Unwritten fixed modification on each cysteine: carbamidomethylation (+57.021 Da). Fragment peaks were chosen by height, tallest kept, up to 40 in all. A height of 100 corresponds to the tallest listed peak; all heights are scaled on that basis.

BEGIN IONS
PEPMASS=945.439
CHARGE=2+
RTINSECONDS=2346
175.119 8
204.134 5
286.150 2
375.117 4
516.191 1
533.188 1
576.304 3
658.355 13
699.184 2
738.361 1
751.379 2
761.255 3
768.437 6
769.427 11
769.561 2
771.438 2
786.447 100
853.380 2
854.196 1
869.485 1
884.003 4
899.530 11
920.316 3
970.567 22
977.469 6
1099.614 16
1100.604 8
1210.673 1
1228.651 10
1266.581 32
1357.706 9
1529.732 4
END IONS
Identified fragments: y(2) at 204.13; internal SDGD at 375.12; b(6) at 533.19; y(5) at 576.30; y(7)-H2O at 768.44; y(7)-NH3 at 769.43; y(7) at 786.45; y(8) at 899.53; b(9) at 920.32; y(9) at 970.57; y(10) at 1099.61; y(11) at 1228.65; y(12) at 1357.71; y(14) at 1529.73
Peptide: ASSDGDEEEAIPLRSEGK [very strong, 99%]
PTMs: none
Formula: C76H124N22O34
Matched intensity: 69%
Bond coverage: 9 of 17
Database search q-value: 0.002

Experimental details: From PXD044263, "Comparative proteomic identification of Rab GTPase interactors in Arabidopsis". Taxon: Arabidopsis thaliana. Proteins were proteolysed with trypsin. These spectra were measured on Q Exactive.